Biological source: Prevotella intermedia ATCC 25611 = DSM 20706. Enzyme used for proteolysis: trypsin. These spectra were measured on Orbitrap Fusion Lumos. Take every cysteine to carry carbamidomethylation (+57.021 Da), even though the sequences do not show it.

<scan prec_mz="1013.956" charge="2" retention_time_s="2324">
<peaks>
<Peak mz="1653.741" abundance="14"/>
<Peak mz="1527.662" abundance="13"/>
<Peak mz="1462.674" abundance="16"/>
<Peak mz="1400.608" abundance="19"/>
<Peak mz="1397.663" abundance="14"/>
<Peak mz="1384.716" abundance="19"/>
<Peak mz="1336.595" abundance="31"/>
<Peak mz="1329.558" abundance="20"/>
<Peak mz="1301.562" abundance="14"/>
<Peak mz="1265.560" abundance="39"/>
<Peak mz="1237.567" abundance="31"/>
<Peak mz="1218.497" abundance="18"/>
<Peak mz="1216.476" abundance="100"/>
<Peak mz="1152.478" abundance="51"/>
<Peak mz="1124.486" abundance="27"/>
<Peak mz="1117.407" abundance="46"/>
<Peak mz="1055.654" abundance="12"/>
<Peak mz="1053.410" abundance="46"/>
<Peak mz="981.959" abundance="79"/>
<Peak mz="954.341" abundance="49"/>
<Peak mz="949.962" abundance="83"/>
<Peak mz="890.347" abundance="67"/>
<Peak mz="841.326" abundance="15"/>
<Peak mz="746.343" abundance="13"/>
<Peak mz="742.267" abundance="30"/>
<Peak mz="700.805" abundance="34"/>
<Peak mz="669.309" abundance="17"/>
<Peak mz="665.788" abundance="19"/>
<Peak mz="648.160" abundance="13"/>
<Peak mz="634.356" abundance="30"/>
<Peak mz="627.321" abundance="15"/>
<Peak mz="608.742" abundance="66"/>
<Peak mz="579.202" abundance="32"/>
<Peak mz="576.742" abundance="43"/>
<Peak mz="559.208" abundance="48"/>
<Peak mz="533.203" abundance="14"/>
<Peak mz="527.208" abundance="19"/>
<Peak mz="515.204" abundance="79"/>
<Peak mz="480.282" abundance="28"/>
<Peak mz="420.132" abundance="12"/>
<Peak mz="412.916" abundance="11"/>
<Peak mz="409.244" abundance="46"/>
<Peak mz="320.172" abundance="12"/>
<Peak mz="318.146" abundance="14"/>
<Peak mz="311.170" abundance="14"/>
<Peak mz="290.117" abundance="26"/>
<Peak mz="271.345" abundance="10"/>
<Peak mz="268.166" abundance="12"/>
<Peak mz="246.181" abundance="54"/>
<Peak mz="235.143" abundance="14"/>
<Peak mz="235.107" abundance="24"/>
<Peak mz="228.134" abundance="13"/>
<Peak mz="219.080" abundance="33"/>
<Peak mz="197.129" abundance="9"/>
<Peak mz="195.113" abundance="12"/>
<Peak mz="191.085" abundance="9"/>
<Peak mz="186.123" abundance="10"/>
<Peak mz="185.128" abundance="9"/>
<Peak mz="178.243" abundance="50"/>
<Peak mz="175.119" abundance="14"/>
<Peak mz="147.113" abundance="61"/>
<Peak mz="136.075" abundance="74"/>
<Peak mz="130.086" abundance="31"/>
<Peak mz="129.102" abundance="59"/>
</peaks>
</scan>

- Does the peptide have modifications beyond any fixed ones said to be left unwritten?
  Yes. Present: oxidation on M2 and oxidation on M12.

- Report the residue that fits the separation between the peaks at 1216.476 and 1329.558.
  It works out to 113.082, which fits leucine or isoleucine (L/I) (residue mass 113.084).

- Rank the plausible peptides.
  RM(+15.99)CDYPDYVIAM(+15.99)AYVK
Est. probability: 0.99
Lower-ranked matches: nothing close

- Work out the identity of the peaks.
  147.113 [y1 +K], 246.181 [y2 +V], 409.244 [y3 +Y], 480.282 [y4 +A], 627.321 [y5 +M(+15.99)], 579.202 [b4], 742.267 [b5 +Y], 954.341 [b7 +PD], 1117.407 [b8 +Y], 559.208 [b8^2], 1216.476 [b9 +V], 608.742 [b9^2], 1329.558 [b10 +I], 1400.608 [b11 +A], 700.805 [b11^2], 129.102 [y1-H2O], 130.086 [y1-NH3], 634.356 [y6-CH4SO], 1384.716 [y12-CH4SO], 515.204 [b4-CH4SO], 890.347 [b7-CH4SO], 1053.410 [b8-CH4SO], 1152.478 [b9-CH4SO], 1265.560 [b10-CH4SO], 1336.595 [b11-CH4SO], 1301.562 [a10], 981.959 [precursor-CH4SO^2], 290.117 [internal AM(+15.99)A], 136.075 [Imm-Y]